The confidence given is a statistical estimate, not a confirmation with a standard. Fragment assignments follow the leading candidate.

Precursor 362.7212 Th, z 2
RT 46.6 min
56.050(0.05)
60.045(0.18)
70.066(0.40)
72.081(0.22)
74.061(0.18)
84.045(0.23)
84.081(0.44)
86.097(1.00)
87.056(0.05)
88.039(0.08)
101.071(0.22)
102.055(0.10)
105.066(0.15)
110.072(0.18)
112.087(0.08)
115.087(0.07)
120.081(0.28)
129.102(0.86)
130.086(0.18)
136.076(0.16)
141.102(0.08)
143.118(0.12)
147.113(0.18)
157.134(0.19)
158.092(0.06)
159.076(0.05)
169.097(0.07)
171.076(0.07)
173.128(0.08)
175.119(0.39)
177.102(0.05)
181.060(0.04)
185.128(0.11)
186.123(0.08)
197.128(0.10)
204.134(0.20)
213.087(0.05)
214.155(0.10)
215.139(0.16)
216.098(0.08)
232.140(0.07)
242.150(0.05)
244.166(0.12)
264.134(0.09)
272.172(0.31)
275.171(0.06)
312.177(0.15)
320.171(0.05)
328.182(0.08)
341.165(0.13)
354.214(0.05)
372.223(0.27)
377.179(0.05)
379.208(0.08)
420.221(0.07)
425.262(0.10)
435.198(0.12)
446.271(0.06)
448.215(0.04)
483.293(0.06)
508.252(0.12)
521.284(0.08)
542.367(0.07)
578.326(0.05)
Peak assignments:
- 147.113: y(1) +K
- 204.134: y(2) +G
- 275.171: y(3) +A
- 372.223: y(4) +P
- 578.326: b(6)
- 129.102: y(1)-H2O
- 130.086: y(1)-NH3
- 186.123: y(2)-H2O
- 354.214: y(4)-H2O
- 483.293: y(5)-NH3
- 242.150: y(5)-NH3++
- 84.045: a(1)
- 197.128: a(2)
- 70.066: imm(P)
- 84.081: imm(K-NH3)
- 86.097: imm(L/I)
- 101.071: imm(Q)
Top candidate: (-17.03)-QLKPAGK
Estimated probability: 0.98
Mods: cyclisation to pyroglutamate on the N-terminus; Chemical formula: C33H57N9O9; Calculated monoisotopic mass: 723.4279 Da; Mass error: -0.1 ppm; Share of listed intensity explained: 46%; Backbone bonds with an ion: 4 of 6; Observed mass: 723.428 Da

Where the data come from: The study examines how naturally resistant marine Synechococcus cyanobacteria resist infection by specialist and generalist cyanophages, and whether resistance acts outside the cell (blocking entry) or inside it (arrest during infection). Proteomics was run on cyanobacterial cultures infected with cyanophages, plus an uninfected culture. Sample details: organism: Synechococcus; treatment: uninfected. Cleaved with trypsin. Spectra were recorded on Q Exactive using HCD fragmentation.